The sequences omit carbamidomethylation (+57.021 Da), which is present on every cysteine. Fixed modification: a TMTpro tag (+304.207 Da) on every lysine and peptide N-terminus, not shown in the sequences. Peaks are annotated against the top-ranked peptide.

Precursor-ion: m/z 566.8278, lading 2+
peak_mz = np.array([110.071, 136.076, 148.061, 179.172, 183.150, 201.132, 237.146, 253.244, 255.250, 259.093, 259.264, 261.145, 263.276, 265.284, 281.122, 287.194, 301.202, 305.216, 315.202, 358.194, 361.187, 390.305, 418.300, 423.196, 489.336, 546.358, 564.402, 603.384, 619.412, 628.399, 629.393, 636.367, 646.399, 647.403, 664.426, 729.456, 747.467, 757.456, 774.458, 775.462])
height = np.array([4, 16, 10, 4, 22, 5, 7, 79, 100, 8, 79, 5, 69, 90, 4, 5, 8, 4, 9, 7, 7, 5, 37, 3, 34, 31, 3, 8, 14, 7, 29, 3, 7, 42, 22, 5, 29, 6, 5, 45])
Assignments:
mz,ion
148.061,y1+ +E
261.145,y2+ +L
358.194,y3+ +P
418.300,b1+ +L
489.336,b2+ +A
546.358,b3+ +G
647.403,b4+ +T
775.462,b5+ +Q
629.393,b4-H2O+
757.456,b5-H2O+
390.305,a1+
619.412,a4+
747.467,a5+
305.216,cleaved tag
Call: LAGTQPLE (confident)
Elemental formula: C44[13C]7H86N10[15N]2O16 | Mass error: -4.4 ppm | Intensity explained: 34% | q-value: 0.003 | Source protein: Ubiquitin-like modifier-activating enzyme 1 (Uba1, G3IBG3) | Species: Cricetulus griseus | Measured neutral mass: 1131.641 Da | Peptide ends: one end was not made by the enzyme

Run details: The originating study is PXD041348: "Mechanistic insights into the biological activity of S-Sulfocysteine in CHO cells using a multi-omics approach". Source species: Cricetulus griseus. Sample details: run type: fraction series; strain: CHO-K1 GS; material: cells; extract: tryptic peptides, high pH reversed-phase fraction; fraction: fraction 2. Digestion was done with trypsin. Spectrometer: timsTOF Pro.